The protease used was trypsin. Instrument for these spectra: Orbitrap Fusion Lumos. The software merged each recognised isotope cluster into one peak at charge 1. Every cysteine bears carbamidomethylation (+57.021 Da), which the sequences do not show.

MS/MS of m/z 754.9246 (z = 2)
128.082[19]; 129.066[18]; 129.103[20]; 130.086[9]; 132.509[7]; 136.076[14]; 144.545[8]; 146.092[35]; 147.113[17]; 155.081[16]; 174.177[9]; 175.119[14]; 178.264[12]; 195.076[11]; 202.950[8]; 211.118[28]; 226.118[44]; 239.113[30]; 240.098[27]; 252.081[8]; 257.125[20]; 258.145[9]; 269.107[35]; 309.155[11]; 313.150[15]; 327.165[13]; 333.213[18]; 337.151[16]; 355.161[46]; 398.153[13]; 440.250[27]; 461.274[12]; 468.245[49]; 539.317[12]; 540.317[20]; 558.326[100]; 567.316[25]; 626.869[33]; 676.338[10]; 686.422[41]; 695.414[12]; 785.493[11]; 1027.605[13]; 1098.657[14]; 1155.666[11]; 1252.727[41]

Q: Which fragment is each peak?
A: y1 +K = 147.113; y3 +SV = 333.213; y5 +GA = 461.274; y6 +P = 558.326; y7 +K = 686.422; y8 +V = 785.493; y11 +AEL = 1098.657; y12 +G = 1155.666; y13 +P = 1252.727; y13²⁺ = 626.869; b2 +QQ = 257.125; y1-H2O = 129.103; y1-NH3 = 130.086; y6-H2O = 540.317; b2-H2O = 239.113; b2-NH3 = 240.098; b3-NH3 = 337.151; internal GA = 129.066; internal PG = 155.081; internal QP = 226.118; internal ASV = 258.145; internal PGAS = 313.150; internal PGAE = 355.161; internal PGAEL = 468.245; internal PGAELV = 567.316

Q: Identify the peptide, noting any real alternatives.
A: QQPGAELVKPGASVK
Chance of being right: 99%
Other contenders: none close

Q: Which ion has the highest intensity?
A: Peak at m/z 558.326, assigned y6: the last 6 residues (PGASVK), charge 1+.

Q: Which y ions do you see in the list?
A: y1, y3, y5, y6, y7, y8, y11, y12 and y13.